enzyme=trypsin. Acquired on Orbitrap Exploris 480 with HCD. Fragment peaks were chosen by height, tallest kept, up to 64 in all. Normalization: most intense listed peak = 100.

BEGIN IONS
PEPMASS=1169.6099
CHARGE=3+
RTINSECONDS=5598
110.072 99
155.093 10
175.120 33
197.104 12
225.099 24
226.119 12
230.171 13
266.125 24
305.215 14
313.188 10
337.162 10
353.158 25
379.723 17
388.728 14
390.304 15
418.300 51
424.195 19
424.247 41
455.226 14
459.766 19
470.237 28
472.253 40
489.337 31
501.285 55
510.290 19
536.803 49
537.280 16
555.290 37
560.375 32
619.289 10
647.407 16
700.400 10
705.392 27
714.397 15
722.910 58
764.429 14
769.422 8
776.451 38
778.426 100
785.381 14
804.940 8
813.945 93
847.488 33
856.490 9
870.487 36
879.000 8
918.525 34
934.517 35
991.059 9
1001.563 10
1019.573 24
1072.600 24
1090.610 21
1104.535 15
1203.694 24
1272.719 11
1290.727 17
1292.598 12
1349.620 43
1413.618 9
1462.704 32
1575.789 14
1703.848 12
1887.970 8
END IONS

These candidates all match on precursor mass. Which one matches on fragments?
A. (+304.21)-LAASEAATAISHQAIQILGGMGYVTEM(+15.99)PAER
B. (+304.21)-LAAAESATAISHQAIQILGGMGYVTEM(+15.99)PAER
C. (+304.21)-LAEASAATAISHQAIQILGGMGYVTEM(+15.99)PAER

Candidate A: (+304.21)-LAASEAATAISHQAIQILGGMGYVTEM(+15.99)PAER.

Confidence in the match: 90%
Runners-up: (+304.21)-LAASEAATAISHQAIQILGGM(+15.99)GYVTEMPAER (confidence 10%)
Labelled peaks for the first candidate: b(13)²⁺ 778.426 | Imm-H 110.072 | b(14)²⁺ 813.945 | b(1) 418.300 | y(13)-CH4SO 1349.620 | y(4) 472.253 | b(5) 776.451 | y(5)-CH4SO 555.290 | b(15)²⁺ 870.487 | b(16)²⁺ 934.517 | b(7) 918.525 | y(1) 175.120 | b(6) 847.488 | y(14)-CH4SO 1462.704 | b(3) 560.375 | b(2) 489.337 | b(12)-H2O²⁺ 705.392 | internal SHQ 353.158 | b(10) 1203.694 | b(8) 1019.573 | internal SH 225.099 | b(9)-H2O 1072.600 | internal HQ 266.125 | b(9) 1090.610 | internal SHQA 424.195 | b(11) 1290.727 | b(4) 647.407 | y(10)-CH4SO 1104.535 | a(1) 390.304 | b(12)²⁺ 714.397 | y(15)-CH4SO 1575.789 | y(4)-NH3 455.226 | y(7)-CH4SO 785.381 | cleaved tag 305.215 | y(16)-CH4SO 1703.848 | y(12)-CH4SO 1292.598 | internal SH-CO 197.104 | b(11)-H2O 1272.719 | y(5) 619.289 | b(8)-H2O 1001.563 | internal QAI 313.188 | internal HQA 337.162 | b(17)²⁺ 991.059 | y(13) 1413.618 | y(18)-CH4SO 1887.970 | b(14)-H2O²⁺ 804.940 | b(13)-H2O²⁺ 769.422